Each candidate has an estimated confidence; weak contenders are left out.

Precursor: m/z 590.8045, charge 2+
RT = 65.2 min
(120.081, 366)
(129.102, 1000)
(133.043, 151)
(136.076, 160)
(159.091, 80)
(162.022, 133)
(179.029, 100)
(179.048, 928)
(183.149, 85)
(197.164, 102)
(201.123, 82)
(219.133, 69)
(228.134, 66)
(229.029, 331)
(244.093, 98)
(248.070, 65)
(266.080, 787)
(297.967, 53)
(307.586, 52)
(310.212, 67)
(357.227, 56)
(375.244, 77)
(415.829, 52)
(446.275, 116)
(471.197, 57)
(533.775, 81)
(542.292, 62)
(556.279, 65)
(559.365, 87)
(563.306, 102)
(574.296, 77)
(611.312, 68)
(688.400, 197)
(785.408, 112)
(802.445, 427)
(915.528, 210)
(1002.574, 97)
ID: KFVALENISC(cam) (confident)
PTMs: carbamidomethylation on C10
Formula: C52H85N13O16S
Theoretical neutral mass: 1179.5958 Da
Mass error: -1.1 ppm
Explained intensity: 54%
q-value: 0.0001
Neutral mass: 1179.594 Da
Order not shown by the fragments: K1-A4
Peaks accounted for:
(120.081, 366) Imm-F
(129.102, 1000) unknown
(133.043, 151) Imm-C(cam)
(136.076, 160) unknown
(159.091, 80) unknown
(162.022, 133) unknown
(179.029, 100) unknown
(179.048, 928) y1
(183.149, 85) unknown
(197.164, 102) unknown
(201.123, 82) internal IS
(219.133, 69) unknown
(228.134, 66) internal NI
(229.029, 331) unknown
(244.093, 98) internal EN
(248.070, 65) y2-H2O
(266.080, 787) y2
(297.967, 53) unknown
(307.586, 52) unknown
(310.212, 67) unknown
(357.227, 56) b3-H2O
(375.244, 77) unknown
(415.829, 52) unknown
(446.275, 116) b4
(471.197, 57) unknown
(533.775, 81) unknown
(542.292, 62) unknown
(556.279, 65) unknown
(559.365, 87) b5
(563.306, 102) unknown
(574.296, 77) unknown
(611.312, 68) unknown
(688.400, 197) b6
(785.408, 112) unknown
(802.445, 427) b7
(915.528, 210) b8
(1002.574, 97) unknown

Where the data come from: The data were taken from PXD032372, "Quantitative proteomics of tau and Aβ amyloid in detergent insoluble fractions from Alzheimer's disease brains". The sample material stems from Homo sapiens. Recorded for this sample: material: frontal cortex; clinical group: Alzheimer's disease. The digestion used Lys-N. Spectra from Orbitrap Eclipse, fragmentation method HCD.